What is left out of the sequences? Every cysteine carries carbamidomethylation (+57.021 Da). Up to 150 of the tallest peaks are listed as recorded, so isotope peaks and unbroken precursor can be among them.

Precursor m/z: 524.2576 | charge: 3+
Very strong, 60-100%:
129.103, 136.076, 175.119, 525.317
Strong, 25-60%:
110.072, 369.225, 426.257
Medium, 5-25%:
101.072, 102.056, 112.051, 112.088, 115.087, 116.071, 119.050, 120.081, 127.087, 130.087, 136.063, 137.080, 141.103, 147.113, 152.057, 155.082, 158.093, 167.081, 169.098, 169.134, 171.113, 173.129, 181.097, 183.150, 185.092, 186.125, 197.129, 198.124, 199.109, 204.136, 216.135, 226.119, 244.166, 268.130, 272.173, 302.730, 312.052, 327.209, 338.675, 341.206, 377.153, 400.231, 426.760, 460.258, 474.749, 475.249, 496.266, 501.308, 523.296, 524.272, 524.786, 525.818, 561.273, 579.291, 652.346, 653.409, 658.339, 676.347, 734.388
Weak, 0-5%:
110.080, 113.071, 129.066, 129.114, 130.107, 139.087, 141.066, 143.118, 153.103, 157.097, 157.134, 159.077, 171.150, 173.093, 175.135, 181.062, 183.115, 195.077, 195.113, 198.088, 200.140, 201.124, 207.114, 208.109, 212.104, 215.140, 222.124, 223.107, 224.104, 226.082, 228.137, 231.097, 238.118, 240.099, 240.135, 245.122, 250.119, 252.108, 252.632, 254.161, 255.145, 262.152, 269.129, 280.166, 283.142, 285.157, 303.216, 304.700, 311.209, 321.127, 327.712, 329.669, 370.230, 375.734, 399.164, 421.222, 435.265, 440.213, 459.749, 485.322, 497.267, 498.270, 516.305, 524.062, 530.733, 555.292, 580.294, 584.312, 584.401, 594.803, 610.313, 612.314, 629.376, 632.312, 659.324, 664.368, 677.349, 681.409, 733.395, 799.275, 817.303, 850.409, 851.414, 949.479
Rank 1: IGPQKVES(+79.97)PGEPPR
How sure: 0.99
Next best: none in contention
Error: -2.7 ppm; Measured neutral mass: 1569.751 Da; Residues the ladder does not order: I1-G2, P3-S8, G10-E11
Fragment matches:
101.072: imm. Q
102.056: imm. E
112.088: imm. R-17
129.114: imm. R
143.118: a2
153.103: b2-18
158.093: y1-17
171.113: b2
175.119: y1
254.161: y2-18
255.145: y2-17
272.173: y2
369.225: y3
370.230: y3 M+1
555.292: y5
652.346: y6
850.409: y8-98
851.414: y8-98 M+1
949.479: y9-98

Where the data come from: Organism of origin: Neurospora crassa. Instrument | Q Exactive.